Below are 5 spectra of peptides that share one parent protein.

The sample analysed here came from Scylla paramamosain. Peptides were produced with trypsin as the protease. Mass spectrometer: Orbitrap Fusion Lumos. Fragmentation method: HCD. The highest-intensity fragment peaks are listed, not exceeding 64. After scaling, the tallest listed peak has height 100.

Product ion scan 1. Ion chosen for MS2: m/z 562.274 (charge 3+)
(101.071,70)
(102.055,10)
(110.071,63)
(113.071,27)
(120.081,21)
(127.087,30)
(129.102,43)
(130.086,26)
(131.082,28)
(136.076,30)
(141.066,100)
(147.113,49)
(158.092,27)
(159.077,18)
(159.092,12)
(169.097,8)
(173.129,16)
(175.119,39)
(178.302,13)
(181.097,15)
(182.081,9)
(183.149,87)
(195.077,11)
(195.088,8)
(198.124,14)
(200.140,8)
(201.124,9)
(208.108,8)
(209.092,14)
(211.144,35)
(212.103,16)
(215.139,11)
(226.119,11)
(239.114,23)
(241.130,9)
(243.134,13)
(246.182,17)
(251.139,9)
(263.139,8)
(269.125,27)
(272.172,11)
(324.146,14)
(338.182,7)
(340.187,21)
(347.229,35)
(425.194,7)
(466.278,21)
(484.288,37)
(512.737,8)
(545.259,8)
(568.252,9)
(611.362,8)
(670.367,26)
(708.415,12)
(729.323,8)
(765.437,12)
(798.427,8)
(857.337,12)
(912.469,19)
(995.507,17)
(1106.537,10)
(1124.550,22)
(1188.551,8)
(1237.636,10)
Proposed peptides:
  GTQPLEM[Oxidation]NQWHTVK (confident)
Ion assignments:
(101.071,70) <imm Q>
(102.055,10) <imm E>
(110.071,63) <imm H>
(113.071,27) <unknown>
(120.081,21) <unknown>
(127.087,30) <unknown>
(129.102,43) <y1-18>
(130.086,26) <y1-17>
(131.082,28) <a2>
(136.076,30) <unknown>
(141.066,100) <b2-18>
(147.113,49) <y1>
(158.092,27) <unknown>
(159.077,18) <b2>
(159.092,12) <imm W>
(169.097,8) <unknown>
(173.129,16) <unknown>
(175.119,39) <unknown>
(178.302,13) <unknown>
(181.097,15) <unknown>
(182.081,9) <unknown>
(183.149,87) <unknown>
(195.077,11) <unknown>
(195.088,8) <unknown>
(198.124,14) <unknown>
(200.140,8) <unknown>
(201.124,9) <unknown>
(208.108,8) <unknown>
(209.092,14) <unknown>
(211.144,35) <unknown>
(212.103,16) <unknown>
(215.139,11) <unknown>
(226.119,11) <unknown>
(239.114,23) <unknown>
(241.130,9) <unknown>
(243.134,13) <unknown>
(246.182,17) <y2>
(251.139,9) <unknown>
(263.139,8) <unknown>
(269.125,27) <b3-18>
(272.172,11) <unknown>
(324.146,14) <unknown>
(338.182,7) <internal HTV>
(340.187,21) <internal PLE>
(347.229,35) <y3>
(425.194,7) <internal WHT>
(466.278,21) <y4-18>
(484.288,37) <y4>
(512.737,8) <unknown>
(545.259,8) <unknown>
(568.252,9) <unknown>
(611.362,8) <unknown>
(670.367,26) <y5>
(708.415,12) <unknown>
(729.323,8) <internal PLEM[Oxidation]NQ>
(765.437,12) <unknown>
(798.427,8) <y6>
(857.337,12) <unknown>
(912.469,19) <y7>
(995.507,17) <y8-64>
(1106.537,10) <unknown>
(1124.550,22) <y9-64>
(1188.551,8) <y9>
(1237.636,10) <y10-64>

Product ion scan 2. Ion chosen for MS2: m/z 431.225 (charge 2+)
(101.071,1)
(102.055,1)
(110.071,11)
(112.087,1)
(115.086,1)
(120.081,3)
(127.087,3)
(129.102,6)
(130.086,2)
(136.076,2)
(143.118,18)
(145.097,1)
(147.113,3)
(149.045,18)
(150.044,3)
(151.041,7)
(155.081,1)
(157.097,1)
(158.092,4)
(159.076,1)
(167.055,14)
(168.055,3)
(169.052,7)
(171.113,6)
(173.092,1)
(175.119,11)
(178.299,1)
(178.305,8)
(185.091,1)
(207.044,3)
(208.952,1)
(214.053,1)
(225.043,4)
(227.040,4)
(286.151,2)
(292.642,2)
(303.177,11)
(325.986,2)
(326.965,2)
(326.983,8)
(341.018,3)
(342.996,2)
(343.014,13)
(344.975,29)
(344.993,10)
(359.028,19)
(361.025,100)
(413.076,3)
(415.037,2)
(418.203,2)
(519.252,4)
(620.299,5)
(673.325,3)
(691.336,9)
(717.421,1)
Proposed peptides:
  GIATTDAGR (confident)
Ion assignments:
(101.071,1) <unknown>
(102.055,1) <unknown>
(110.071,11) <unknown>
(112.087,1) <imm R-17>
(115.086,1) <unknown>
(120.081,3) <unknown>
(127.087,3) <unknown>
(129.102,6) <unknown>
(130.086,2) <unknown>
(136.076,2) <unknown>
(143.118,18) <a2>
(145.097,1) <unknown>
(147.113,3) <unknown>
(149.045,18) <unknown>
(150.044,3) <unknown>
(151.041,7) <unknown>
(155.081,1) <unknown>
(157.097,1) <unknown>
(158.092,4) <y1-17>
(159.076,1) <unknown>
(167.055,14) <unknown>
(168.055,3) <unknown>
(169.052,7) <unknown>
(171.113,6) <b2>
(173.092,1) <unknown>
(175.119,11) <y1>
(178.299,1) <unknown>
(178.305,8) <unknown>
(185.091,1) <unknown>
(207.044,3) <unknown>
(208.952,1) <unknown>
(214.053,1) <unknown>
(225.043,4) <unknown>
(227.040,4) <unknown>
(286.151,2) <y3-17>
(292.642,2) <unknown>
(303.177,11) <y3>
(325.986,2) <unknown>
(326.965,2) <unknown>
(326.983,8) <unknown>
(341.018,3) <unknown>
(342.996,2) <unknown>
(343.014,13) <unknown>
(344.975,29) <unknown>
(344.993,10) <unknown>
(359.028,19) <unknown>
(361.025,100) <unknown>
(413.076,3) <unknown>
(415.037,2) <unknown>
(418.203,2) <y4>
(519.252,4) <y5>
(620.299,5) <y6>
(673.325,3) <y7-18>
(691.336,9) <y7>
(717.421,1) <unknown>

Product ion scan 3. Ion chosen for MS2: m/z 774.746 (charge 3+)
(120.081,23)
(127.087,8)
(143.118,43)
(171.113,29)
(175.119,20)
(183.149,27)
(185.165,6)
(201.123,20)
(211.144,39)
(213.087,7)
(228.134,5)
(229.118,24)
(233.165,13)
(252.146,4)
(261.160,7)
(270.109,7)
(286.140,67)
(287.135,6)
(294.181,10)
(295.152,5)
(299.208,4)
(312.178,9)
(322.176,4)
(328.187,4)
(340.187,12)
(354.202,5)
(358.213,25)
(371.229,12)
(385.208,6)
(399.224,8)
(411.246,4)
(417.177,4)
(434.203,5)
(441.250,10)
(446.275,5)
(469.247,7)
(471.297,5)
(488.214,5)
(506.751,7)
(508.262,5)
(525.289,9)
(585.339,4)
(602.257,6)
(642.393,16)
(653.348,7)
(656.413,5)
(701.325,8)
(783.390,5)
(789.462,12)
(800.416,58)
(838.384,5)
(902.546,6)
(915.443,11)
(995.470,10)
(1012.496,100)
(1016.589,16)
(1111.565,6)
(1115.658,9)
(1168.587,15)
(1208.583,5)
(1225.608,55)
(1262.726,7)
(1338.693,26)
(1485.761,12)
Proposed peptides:
  GLDLVEPLFLGGVPDFQNVHR (confident)
Ion assignments:
(120.081,23) <imm F>
(127.087,8) <unknown>
(143.118,43) <a2>
(171.113,29) <b2>
(175.119,20) <y1>
(183.149,27) <internal PL-28>
(185.165,6) <unknown>
(201.123,20) <internal LD-28>
(211.144,39) <internal PL>
(213.087,7) <internal PD>
(228.134,5) <internal LGG>
(229.118,24) <internal LD>
(233.165,13) <internal LF-28>
(252.146,4) <unknown>
(261.160,7) <internal LF>
(270.109,7) <unknown>
(286.140,67) <b3>
(287.135,6) <unknown>
(294.181,10) <unknown>
(295.152,5) <y2-17>
(299.208,4) <unknown>
(312.178,9) <y2>
(322.176,4) <internal EPL-18>
(328.187,4) <internal DLV>
(340.187,12) <internal EPL>
(354.202,5) <unknown>
(358.213,25) <internal PLF>
(371.229,12) <a4>
(385.208,6) <unknown>
(399.224,8) <b4>
(411.246,4) <y3>
(417.177,4) <unknown>
(434.203,5) <unknown>
(441.250,10) <unknown>
(446.275,5) <unknown>
(469.247,7) <unknown>
(471.297,5) <internal PLFL>
(488.214,5) <internal PDFQ>
(506.751,7) <y8^2>
(508.262,5) <y4-17>
(525.289,9) <y4>
(585.339,4) <internal PLFLGG>
(602.257,6) <internal PDFQN>
(642.393,16) <unknown>
(653.348,7) <y5>
(656.413,5) <unknown>
(701.325,8) <internal PDFQNV>
(783.390,5) <y6-17>
(789.462,12) <unknown>
(800.416,58) <y6>
(838.384,5) <unknown>
(902.546,6) <unknown>
(915.443,11) <y7>
(995.470,10) <y8-17>
(1012.496,100) <y8>
(1016.589,16) <unknown>
(1111.565,6) <y9>
(1115.658,9) <unknown>
(1168.587,15) <y10>
(1208.583,5) <y11-17>
(1225.608,55) <y11>
(1262.726,7) <unknown>
(1338.693,26) <y12>
(1485.761,12) <y13>

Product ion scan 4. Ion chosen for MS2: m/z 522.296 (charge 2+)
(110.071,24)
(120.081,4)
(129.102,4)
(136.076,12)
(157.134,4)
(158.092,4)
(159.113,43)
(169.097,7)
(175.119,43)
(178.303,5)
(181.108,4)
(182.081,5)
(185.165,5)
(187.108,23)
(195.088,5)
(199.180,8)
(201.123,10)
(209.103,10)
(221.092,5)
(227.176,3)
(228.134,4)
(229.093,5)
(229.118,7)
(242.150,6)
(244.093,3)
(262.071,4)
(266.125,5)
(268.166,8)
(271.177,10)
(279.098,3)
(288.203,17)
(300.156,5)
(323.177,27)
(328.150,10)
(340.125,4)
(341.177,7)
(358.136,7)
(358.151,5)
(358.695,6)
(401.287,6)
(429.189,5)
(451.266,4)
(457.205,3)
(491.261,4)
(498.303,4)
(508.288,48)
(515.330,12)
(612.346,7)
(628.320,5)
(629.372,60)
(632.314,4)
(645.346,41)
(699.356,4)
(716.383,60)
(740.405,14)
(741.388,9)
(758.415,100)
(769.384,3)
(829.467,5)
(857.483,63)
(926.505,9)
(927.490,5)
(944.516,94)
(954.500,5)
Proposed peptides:
  VSVENNILR (confident)
Ion assignments:
(110.071,24) <unknown>
(120.081,4) <unknown>
(129.102,4) <unknown>
(136.076,12) <unknown>
(157.134,4) <unknown>
(158.092,4) <y1-17>
(159.113,43) <a2>
(169.097,7) <b2-18>
(175.119,43) <y1>
(178.303,5) <unknown>
(181.108,4) <unknown>
(182.081,5) <unknown>
(185.165,5) <unknown>
(187.108,23) <b2>
(195.088,5) <unknown>
(199.180,8) <internal IL-28>
(201.123,10) <internal VE-28>
(209.103,10) <unknown>
(221.092,5) <unknown>
(227.176,3) <internal IL>
(228.134,4) <internal NI>
(229.093,5) <internal NN>
(229.118,7) <internal VE>
(242.150,6) <unknown>
(244.093,3) <internal EN>
(262.071,4) <unknown>
(266.125,5) <unknown>
(268.166,8) <b3-18>
(271.177,10) <y2-17>
(279.098,3) <unknown>
(288.203,17) <y2>
(300.156,5) <unknown>
(323.177,27) <unknown>
(328.150,10) <unknown>
(340.125,4) <internal ENN-18>
(341.177,7) <unknown>
(358.136,7) <internal ENN>
(358.151,5) <unknown>
(358.695,6) <unknown>
(401.287,6) <y3>
(429.189,5) <unknown>
(451.266,4) <unknown>
(457.205,3) <internal VENN>
(491.261,4) <unknown>
(498.303,4) <y4-17>
(508.288,48) <unknown>
(515.330,12) <y4>
(612.346,7) <y5-17>
(628.320,5) <unknown>
(629.372,60) <y5>
(632.314,4) <unknown>
(645.346,41) <unknown>
(699.356,4) <unknown>
(716.383,60) <unknown>
(740.405,14) <y6-18>
(741.388,9) <y6-17>
(758.415,100) <y6>
(769.384,3) <unknown>
(829.467,5) <unknown>
(857.483,63) <y7>
(926.505,9) <y8-18>
(927.490,5) <y8-17>
(944.516,94) <y8>
(954.500,5) <unknown>

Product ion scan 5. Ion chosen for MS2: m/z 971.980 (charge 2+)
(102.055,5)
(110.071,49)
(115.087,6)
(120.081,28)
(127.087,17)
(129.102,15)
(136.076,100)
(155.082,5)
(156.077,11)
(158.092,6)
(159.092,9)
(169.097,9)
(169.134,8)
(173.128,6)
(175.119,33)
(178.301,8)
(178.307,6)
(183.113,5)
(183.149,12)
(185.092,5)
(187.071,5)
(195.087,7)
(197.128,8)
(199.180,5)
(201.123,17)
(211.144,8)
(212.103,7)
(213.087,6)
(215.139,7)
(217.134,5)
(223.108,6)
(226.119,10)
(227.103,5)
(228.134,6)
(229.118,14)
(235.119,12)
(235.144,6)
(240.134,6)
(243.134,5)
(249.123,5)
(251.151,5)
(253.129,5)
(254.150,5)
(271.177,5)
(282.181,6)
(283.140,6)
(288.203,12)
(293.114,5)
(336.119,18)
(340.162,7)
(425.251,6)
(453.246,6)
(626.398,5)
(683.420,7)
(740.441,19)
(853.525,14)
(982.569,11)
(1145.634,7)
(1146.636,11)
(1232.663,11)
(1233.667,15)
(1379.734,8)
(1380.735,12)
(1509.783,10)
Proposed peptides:
  DGYVEFSYELGGGPAIIR (confident)
Ion assignments:
(102.055,5) <imm E>
(110.071,49) <unknown>
(115.087,6) <unknown>
(120.081,28) <imm F>
(127.087,17) <internal GP-28>
(129.102,15) <unknown>
(136.076,100) <imm Y>
(155.082,5) <internal GP>
(156.077,11) <unknown>
(158.092,6) <y1-17>
(159.092,9) <unknown>
(169.097,9) <internal PA>
(169.134,8) <unknown>
(173.128,6) <unknown>
(175.119,33) <y1>
(178.301,8) <unknown>
(178.307,6) <unknown>
(183.113,5) <unknown>
(183.149,12) <unknown>
(185.092,5) <unknown>
(187.071,5) <unknown>
(195.087,7) <unknown>
(197.128,8) <unknown>
(199.180,5) <unknown>
(201.123,17) <internal VE-28>
(211.144,8) <unknown>
(212.103,7) <internal GGP>
(213.087,6) <unknown>
(215.139,7) <internal EL-28>
(217.134,5) <unknown>
(223.108,6) <unknown>
(226.119,10) <internal GPA>
(227.103,5) <unknown>
(228.134,6) <internal LGG>
(229.118,14) <internal VE>
(235.119,12) <unknown>
(235.144,6) <unknown>
(240.134,6) <unknown>
(243.134,5) <internal EL>
(249.123,5) <unknown>
(251.151,5) <unknown>
(253.129,5) <unknown>
(254.150,5) <unknown>
(271.177,5) <y2-17>
(282.181,6) <internal PAI>
(283.140,6) <internal GGPA>
(288.203,12) <y2>
(293.114,5) <internal YE>
(336.119,18) <b3>
(340.162,7) <unknown>
(425.251,6) <unknown>
(453.246,6) <unknown>
(626.398,5) <y6>
(683.420,7) <y7>
(740.441,19) <y8>
(853.525,14) <y9>
(982.569,11) <y10>
(1145.634,7) <y11>
(1146.636,11) <unknown>
(1232.663,11) <y12>
(1233.667,15) <y12 iso1>
(1379.734,8) <y13>
(1380.735,12) <y13 iso1>
(1509.783,10) <unknown>

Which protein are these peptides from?
Basement membrane-specific heparan sulfate proteoglycan core protein (O3P69_003490, A0AAW0UMJ9).